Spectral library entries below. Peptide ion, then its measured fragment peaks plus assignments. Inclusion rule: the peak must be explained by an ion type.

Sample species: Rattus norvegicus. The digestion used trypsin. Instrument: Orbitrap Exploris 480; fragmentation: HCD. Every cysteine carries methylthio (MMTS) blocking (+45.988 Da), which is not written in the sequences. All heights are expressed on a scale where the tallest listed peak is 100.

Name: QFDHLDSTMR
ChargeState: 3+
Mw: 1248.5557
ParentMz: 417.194
m/z	intensidad	asignación
609.265	100	y5
494.239	76	y4
511.195	55	b4-NH3
306.160	54	y2
110.071	45	Imm-H
722.350	44	y6
175.119	36	y1
407.208	32	y3
510.209	32	b4-H2O
739.303	29	b6-NH3
120.081	28	Imm-F
253.093	26	internal DH
411.190	26	parent-H2O+++
430.208	23	y7++
255.608	21	b4-H2O++
624.278	18	b5-NH3
487.721	17	y8++
369.664	15	b6-H2O++
373.151	14	b3-H2O
481.207	10	internal DHLD
289.134	9	y2-NH3
225.099	9	internal DH-CO
478.717	9	y8-H2O++
826.339	9	b7-NH3
561.258	9	y9++
366.179	8	internal DHL
591.257	7	y5-H2O
400.164	7	internal FDH
259.108	6	b2-NH3
158.093	6	y1-NH3
421.201	5	y7-H2O++
389.198	5	y3-H2O
476.230	5	y4-H2O
251.150	4	internal HL
229.119	4	internal LD
248.141	4	a2
Confidence: 99%

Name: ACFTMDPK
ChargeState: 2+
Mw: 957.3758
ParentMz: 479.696
m/z	intensidad	asignación
244.166	100	y2
120.081	49	Imm-F
193.046	45	a2
738.348	33	y6
591.281	23	y5
147.113	17	y1
221.041	17	b2
129.102	16	y1-H2O
226.155	10	y2-H2O
221.128	9	internal FT-CO
249.124	8	internal FT
887.345	8	y7
490.233	7	y4
130.087	6	y1-NH3
495.190	6	internal FTMD
269.078	6	internal CF-CO
359.193	4	y3
348.120	4	internal TMD
720.340	4	y6-H2O
233.095	2	internal TM
297.072	2	internal CF
341.182	2	y3-H2O
368.111	2	b3
Confidence: 99%

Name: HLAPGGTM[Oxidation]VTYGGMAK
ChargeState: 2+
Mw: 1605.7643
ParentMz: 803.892
m/z	intensidad	asignación
251.150	100	b2
1285.590	62	y13
304.177	52	b3-H2O
322.187	48	b3
223.155	45	a2
1356.629	39	y14
110.071	37	Imm-H
1221.595	37	y13-CH4SO
1292.628	27	y14-CH4SO
771.894	20	parent-CH4SO++
643.294	18	y13++
679.321	12	y14++ isotope
678.819	11	y14++
727.354	10	y7
794.885	9	parent-H2O++
147.114	8	y1
129.103	7	y1-H2O
463.239	7	y5
626.301	6	y6
218.151	5	y2
533.290	4	b6
630.307	3	b13++ isotope
880.433	3	b9
629.803	3	b13++
646.818	3	y14-CH4SO++
1442.677	3	b15-H2O
130.087	3	y1-NH3
Confidence: 99%

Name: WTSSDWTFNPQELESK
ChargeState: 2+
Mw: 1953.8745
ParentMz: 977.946
m/z	intensidad	asignación
830.425	100	y7
1192.586	66	y10
944.468	49	y8
1091.538	48	y9
159.092	44	Imm-W
1667.760	35	y14
1378.667	32	y11
288.135	29	b2
234.145	22	y2
476.272	19	y4
1493.693	17	y12
577.223	17	b5
260.140	16	a2
1580.729	15	y13
357.155	15	b3-H2O
363.188	13	y3
605.315	12	y5
345.176	10	y3-H2O
1768.803	10	y15
147.113	8	y1
120.081	8	Imm-F
270.122	8	b2-H2O
559.214	8	b5-H2O
846.340	7	b7-H2O
812.417	7	y7-H2O
355.162	7	internal PQE
129.102	7	y1-H2O
468.247	6	internal PQEL
763.313	6	b6
813.402	6	y7-NH3
444.192	5	b4-H2O
745.298	5	b6-H2O
Confidence: 99%

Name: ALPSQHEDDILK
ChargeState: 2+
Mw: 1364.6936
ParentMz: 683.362
m/z	intensidad	asignación
591.293	100	y10++
1181.573	20	y10
147.113	19	y1
157.133	16	a2
616.325	9	b6-H2O
869.439	9	y7
542.767	7	y9++
130.087	7	y1-NH3
129.102	7	y1-H2O
260.198	6	y2
582.288	5	y10-H2O++
1084.536	5	y9
647.833	5	y11++
993.430	5	b9
313.152	4	internal PSQ
373.282	4	y3
1106.508	4	b10
185.128	4	b2
Confidence: 90%